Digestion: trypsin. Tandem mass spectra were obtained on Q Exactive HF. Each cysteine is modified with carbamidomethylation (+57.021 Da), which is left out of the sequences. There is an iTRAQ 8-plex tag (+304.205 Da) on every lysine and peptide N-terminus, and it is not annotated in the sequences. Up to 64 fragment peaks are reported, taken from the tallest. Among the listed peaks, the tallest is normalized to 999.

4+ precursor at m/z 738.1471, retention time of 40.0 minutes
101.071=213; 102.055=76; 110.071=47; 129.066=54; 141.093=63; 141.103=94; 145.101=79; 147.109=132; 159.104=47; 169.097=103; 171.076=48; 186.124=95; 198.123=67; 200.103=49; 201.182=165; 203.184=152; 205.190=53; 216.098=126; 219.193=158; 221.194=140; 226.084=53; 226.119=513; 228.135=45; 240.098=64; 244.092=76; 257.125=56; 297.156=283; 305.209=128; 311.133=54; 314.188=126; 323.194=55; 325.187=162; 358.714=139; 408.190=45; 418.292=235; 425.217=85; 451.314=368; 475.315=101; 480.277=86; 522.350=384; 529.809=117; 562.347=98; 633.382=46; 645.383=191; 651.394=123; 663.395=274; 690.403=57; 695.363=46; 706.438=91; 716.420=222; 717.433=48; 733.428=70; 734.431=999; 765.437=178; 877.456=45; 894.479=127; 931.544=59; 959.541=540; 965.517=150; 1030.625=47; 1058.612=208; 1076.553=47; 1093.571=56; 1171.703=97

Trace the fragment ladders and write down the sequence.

The neutral mass calculated from the precursor m/z 738.1471 and charge 4+ is 2948.559 Da.

Series: y; read from: C-terminus; start: water plus a proton (19.018):
y1 451.314: +432.296 = K(+304.21)
y2 522.350: +71.036 = A
y3 651.394: +129.044 = E
y4 765.437: +114.043 = N
y5 894.479: +129.042 = E
y6 965.517: +71.038 = A
y7 1093.571: +128.054 = Q
From the last y ion to the intact peptide (MH+): 1856.00 = a stretch of undetermined residues

With a proton (1.007) as the starting point, the b ladder from the N-terminus reads:
b1 418.292: +417.285 = L/I with the terminal +304.21
b2 475.315: +57.023 = G
b3 562.347: +87.032 = S
b4 663.395: +101.048 = T
b5 734.431: +71.036 = A
b7 959.541: +225.110 = possibly P + Q
b8 1058.612: +99.071 = V
b9 1171.703: +113.091 = L/I

Joining the ladders at b 1171.703 and y 1093.571: 685.30 = a stretch of undetermined residues

The steps fix LGSTA[225.110]VL[685.30]QAENEAK, where a mass stands for residues that they leave open. Read L as L or I.

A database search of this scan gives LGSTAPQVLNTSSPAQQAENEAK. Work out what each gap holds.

The gap of 225.110 is PQ, calculated 225.111.
The gap of 685.30 is NTSSPAQ, calculated 685.303.
The peptide's calculated mass is 2948.566 Da.

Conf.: near certain
Assignments:
b5+ 734.43
b7+ 959.54
int PQ 226.12
y2+ 522.35
y1+ 451.31
int APQ 297.16
b4+ 663.40
b1+ 418.29
b5-H2O+ 716.42
immonium Q 101.07
b8+ 1058.61
b4-H2O+ 645.38
y4+ 765.44
int PQV 325.19
y6+ 965.52
tag ion 305.21
y5+ 894.48
int NT 216.10
y3+ 651.39
int AP 169.10
b2+ 475.32
b3+ 562.35
b9+ 1171.70
int AP-CO 141.10
a5+ 706.44
immonium E 102.06
int EN 244.09
int PQ-CO 198.12
a7+ 931.54
int QQ 257.13
y7+ 1093.57
int AQ 200.10
y7-NH3+ 1076.55
y10++ 695.36
y3-H2O+ 633.38
y5-NH3+ 877.46
int QV 228.14